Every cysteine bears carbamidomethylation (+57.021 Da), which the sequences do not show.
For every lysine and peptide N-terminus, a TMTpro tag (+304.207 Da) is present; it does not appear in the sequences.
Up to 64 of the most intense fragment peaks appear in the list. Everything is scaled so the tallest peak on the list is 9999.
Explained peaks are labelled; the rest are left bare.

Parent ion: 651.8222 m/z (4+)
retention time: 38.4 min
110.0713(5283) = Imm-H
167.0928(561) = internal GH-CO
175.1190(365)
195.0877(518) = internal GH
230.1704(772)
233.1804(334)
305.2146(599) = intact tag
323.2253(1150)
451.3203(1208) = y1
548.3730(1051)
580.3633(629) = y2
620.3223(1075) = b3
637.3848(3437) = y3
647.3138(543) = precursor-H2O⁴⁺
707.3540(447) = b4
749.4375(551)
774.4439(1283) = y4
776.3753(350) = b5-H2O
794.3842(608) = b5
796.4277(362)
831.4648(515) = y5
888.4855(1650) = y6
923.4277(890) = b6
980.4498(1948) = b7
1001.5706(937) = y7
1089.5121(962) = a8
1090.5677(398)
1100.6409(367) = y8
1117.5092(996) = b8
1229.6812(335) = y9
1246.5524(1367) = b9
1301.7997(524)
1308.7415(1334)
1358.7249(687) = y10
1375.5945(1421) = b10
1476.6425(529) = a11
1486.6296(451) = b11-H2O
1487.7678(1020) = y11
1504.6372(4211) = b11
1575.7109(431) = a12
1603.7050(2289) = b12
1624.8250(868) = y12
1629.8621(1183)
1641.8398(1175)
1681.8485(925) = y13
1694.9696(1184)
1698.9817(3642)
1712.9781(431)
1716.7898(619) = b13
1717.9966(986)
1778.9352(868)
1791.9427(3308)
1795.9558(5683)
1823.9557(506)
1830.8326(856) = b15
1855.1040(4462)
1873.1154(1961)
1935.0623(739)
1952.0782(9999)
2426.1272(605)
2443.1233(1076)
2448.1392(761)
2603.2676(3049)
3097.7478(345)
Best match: AEDSSEGHEEEVLGGHGEK
ID confidence: 99%
PTMs: only the fixed ones
Elemental formula: C96[13C]14H172N26[15N]4O42
Theoretical neutral mass: 2603.2596 Da
Precursor mass error: +0.0 ppm
Share of listed intensity explained: 46%
Backbone bonds with an ion: 16 of 18
Protein: Receptor-type tyrosine-protein phosphatase-like N (Ptprn, Q63259)
Protein positions: 308-326
Taxon: Rattus norvegicus
Measured neutral mass: 2603.260 Da

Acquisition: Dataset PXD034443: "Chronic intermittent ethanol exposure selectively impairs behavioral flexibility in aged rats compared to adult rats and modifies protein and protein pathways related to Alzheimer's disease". Material from Rattus norvegicus was analysed. Digest: trypsin. The mass spectrometer was Q Exactive HF.